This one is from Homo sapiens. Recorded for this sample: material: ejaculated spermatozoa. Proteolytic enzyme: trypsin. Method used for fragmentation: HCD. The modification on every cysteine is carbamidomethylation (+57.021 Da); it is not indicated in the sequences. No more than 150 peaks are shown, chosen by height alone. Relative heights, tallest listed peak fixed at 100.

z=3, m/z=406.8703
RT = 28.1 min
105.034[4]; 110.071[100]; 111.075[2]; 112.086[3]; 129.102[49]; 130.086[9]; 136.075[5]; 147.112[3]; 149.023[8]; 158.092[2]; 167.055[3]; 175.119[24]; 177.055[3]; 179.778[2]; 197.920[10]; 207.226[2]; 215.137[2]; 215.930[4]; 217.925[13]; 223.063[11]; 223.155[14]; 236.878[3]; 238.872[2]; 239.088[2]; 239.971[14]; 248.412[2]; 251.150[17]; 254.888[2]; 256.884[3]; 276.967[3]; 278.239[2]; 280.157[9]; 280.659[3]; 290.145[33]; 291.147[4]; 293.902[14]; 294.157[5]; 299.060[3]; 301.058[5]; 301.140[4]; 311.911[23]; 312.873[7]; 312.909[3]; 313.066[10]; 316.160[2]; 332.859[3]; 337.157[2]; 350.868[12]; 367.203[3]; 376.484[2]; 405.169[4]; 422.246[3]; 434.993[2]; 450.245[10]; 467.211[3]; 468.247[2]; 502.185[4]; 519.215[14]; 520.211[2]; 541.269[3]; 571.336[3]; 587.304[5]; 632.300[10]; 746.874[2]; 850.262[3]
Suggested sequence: HLAQHLNN[+0.9840]DR
Reliability: 98%
Other contenders: none close
Elemental formula: C50H79N19O17
Error: -0.9 ppm
Intensity explained: 47%
Taxon: Homo sapiens
Residues the ladder does not order: A3-Q4
Labelled peaks: 110.071 imm H, 111.075 imm H 13C, 112.086 imm R-17, 158.092 y1-17, 175.119 y1, 223.155 a2, 251.150 b2, 290.145 y2, 291.147 y2 13C, 294.157 b5(2+), 405.169 y3, 450.245 b4, 502.185 y4-17, 519.215 y4, 541.269 y9(2+), 587.304 b5, 632.300 y5